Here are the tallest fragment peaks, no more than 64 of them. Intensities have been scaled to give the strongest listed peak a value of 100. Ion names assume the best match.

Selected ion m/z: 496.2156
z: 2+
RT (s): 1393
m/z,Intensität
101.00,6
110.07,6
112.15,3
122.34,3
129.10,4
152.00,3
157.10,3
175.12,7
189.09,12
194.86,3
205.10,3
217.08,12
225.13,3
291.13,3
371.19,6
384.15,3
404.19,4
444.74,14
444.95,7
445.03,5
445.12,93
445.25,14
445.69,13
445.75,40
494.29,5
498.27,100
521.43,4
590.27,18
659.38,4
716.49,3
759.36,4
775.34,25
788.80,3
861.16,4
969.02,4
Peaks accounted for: 175.12 [y1+], 189.09 [a2+], 217.08 [b2+], 384.15 [b4-H2O+], 404.19 [y3+], 445.69 [y7++], 590.27 [y4+], 775.34 [y6+]
Sequence: TDGQWNDR
Confidence: 98%
Other contenders: none close
Precursor mass error: +1.1 ppm
Backbone bonds with an ion: 5 of 7
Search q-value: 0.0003
Peptide ends: one end was not made by the enzyme
Stretches of unproven order: G3-Q4, N6-D7

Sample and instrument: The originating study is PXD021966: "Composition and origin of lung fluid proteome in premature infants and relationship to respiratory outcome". Biological source: Homo sapiens. The digesting enzyme was trypsin. Mass spectrometer Q Exactive, fragmentation HCD.